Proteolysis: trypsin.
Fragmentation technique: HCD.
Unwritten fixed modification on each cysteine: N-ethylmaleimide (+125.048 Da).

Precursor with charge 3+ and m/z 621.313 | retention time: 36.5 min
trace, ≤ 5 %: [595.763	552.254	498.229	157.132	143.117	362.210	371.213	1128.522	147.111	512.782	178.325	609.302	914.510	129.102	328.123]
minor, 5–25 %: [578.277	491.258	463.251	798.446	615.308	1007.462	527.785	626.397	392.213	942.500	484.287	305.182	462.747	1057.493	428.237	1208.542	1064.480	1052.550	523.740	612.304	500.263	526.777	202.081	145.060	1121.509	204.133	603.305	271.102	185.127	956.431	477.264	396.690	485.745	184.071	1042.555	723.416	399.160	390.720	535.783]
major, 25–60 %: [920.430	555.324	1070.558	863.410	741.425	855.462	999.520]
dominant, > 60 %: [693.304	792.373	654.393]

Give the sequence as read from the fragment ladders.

The precursor m/z of 621.313 at charge 3+ translates to a neutral mass of 1860.917 Da.

y series | from C-terminus | start H2O + H+ (19.018):
y1 147.111: +128.093 = K
y2 204.133: +57.022 = G
y3 305.182: +101.049 = T
y4 392.213: +87.031 = S
y5 463.251: +71.038 = A
y6 578.277: +115.026 = D
y7 693.304: +115.027 = D
y8 792.373: +99.069 = V
y9 863.410: +71.037 = A
y10 920.430: +57.020 = G
y11 1007.462: +87.032 = S
y12 1064.480: +57.018 = G
y13 1121.509: +57.029 = G
y14 1208.542: +87.033 = S
Remaining mass between the last y ion and MH+: 653.38 = an unassigned stretch

Reading from the N-terminal end, the b series starts at a proton (1.007):
b? 484.287: +483.280 = an unassigned stretch
b? 555.324: +71.037 = A
b? 654.393: +99.069 = V
b? 741.425: +87.032 = S
b? 798.446: +57.021 = G
b? 855.462: +57.016 = G
b? 942.500: +87.038 = S
b? 999.520: +57.020 = G
b? 1070.558: +71.038 = A

Combined: <gap 483.280>AVSGGSGAVDDASTGK. These steps give only the mass of each gap.

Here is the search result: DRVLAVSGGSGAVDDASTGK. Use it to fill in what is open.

483.280 = DRVL (calculated 483.281)
Total: 1860.918 Da calculated, 1860.917 Da from the precursor.

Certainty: almost certain, 99%
Labelled peaks:
ion	m/z
y7	693.304
y8	792.373
b6	654.393
y10	920.430
b5	555.324
b12	1070.558
y9	863.410
b7	741.425
b9	855.462
b11	999.520
y6	578.277
b11-18^2	491.258
y5	463.251
b8	798.446
p-18^3	615.308
y11	1007.462
a6	626.397
y4	392.213
b10	942.500
b4	484.287
y3	305.182
b10-18^2	462.747
b9^2	428.237
y14	1208.542
y12	1064.480
b12-18	1052.550
y12-18^2	523.740
b11^2	500.263
b12-18^2	526.777
int(SGG)	202.081
int(SG)	145.060
y13	1121.509
y2	204.133
int(LA)	185.127
y8^2	396.690
int(SGG-18)	184.071
b7-18	723.416
b8-18^2	390.720
b12^2	535.783
y14-18^2	595.763
y13-18^2	552.254
int(LA-28)	157.132
b7-18^2	362.210
b7^2	371.213
y1	147.111
a10	914.510
y1-18	129.102